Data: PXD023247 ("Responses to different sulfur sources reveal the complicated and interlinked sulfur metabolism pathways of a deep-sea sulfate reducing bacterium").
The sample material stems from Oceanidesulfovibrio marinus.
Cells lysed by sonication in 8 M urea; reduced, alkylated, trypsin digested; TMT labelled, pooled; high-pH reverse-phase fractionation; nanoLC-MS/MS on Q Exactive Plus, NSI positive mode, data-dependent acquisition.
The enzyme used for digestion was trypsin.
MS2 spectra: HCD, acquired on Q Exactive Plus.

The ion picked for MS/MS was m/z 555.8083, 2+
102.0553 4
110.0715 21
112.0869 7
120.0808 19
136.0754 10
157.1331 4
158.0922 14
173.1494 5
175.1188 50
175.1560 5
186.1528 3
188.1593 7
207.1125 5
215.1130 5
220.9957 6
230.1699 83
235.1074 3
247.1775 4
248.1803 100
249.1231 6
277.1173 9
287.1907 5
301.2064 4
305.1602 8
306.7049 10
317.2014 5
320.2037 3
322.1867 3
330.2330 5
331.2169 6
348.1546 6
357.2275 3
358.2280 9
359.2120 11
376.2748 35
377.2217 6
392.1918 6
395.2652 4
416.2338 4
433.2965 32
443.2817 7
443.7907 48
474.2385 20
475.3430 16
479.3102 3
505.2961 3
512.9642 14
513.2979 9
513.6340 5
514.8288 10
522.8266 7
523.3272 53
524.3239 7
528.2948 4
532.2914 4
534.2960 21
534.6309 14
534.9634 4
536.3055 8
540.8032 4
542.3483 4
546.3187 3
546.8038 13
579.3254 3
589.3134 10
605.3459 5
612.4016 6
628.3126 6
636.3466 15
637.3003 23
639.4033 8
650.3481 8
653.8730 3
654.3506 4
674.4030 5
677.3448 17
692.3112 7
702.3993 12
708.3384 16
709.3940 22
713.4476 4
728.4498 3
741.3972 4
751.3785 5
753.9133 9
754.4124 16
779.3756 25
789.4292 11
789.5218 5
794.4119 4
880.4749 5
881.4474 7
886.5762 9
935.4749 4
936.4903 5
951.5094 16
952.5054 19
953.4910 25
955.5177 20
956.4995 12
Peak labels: 175.1188 y1 +R, 322.1867 y2 +F, 579.3254 y5 +GIS, 794.4119 y7 +SQ, 317.2014 b1 +[+229.1629]-S, 532.2914 b3 +SQ, 589.3134 b4 +G, 702.3993 b5 +I, 789.4292 b6 +S, 936.4903 b7 +F, 158.0922 y1-NH3, 305.1602 y2-NH3, 392.1918 y3-NH3, 674.4030 a5, 546.8038 parent-H2O++, 112.0869 Imm-R-NH3, 120.0808 Imm-F, 230.1699 tag ion
Putative IDs:
#1 [+229.1629]-SSQGISFR [0.90]
Precursor error: -1.0 ppm
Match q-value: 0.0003
Observed mass: 1109.602 Da
Residues whose order the peaks leave open: S2-Q3